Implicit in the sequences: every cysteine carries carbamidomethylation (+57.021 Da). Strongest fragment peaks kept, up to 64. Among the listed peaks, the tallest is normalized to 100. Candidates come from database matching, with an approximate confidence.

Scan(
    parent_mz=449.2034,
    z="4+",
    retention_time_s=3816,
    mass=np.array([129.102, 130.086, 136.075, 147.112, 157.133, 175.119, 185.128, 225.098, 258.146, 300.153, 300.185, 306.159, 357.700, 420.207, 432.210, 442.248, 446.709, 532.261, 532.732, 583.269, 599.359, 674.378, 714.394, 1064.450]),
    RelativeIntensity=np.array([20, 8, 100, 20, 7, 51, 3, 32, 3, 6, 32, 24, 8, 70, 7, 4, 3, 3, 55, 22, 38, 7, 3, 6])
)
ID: SHVAHMTQGDFYGSEK, 90%
PTMs: none
Calculated mass: 1792.7839 Da
Error: +0.3 ppm
Explained intensity: 69%
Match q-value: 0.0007
Source protein: Isocitrate dehydrogenase [NADP] (idh, Q88FS1)
Residues: 172-187
Precursor neutral mass: 1792.784 Da
Residues whose order the peaks leave open: S1-H2, V3-H5, M6-Q8, G9-D10, G13-E15
Interpreted peaks:
| m/z | ion |
|---|---|
| 129.102 | y1-H2O+ |
| 130.086 | y1-NH3+ |
| 136.075 | imm(Y) |
| 147.112 | y1+ |
| 225.098 | b2+ |
| 258.146 | y2-H2O+ |
| 306.159 | b3-H2O+ |
| 420.207 | y4+ |
| 446.709 | b8++ |
| 532.261 | b5+ |
| 532.732 | b10++ |
| 583.269 | y5+ |
| 1064.450 | b10+ |

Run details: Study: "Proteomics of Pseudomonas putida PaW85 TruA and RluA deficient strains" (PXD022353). The sample was taken from Pseudomonas putida KT2440. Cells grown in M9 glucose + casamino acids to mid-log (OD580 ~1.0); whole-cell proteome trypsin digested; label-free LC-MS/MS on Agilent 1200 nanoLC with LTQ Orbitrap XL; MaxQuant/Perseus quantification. Experimental condition: strain: PaW85 (KT2440 isogenic); material: whole cells; genotype: truA deletion; medium: M9 glucose + casamino acids; time: mid-log phase. The peptides come from proteins digested with trypsin. Which instrument? LTQ Orbitrap XL.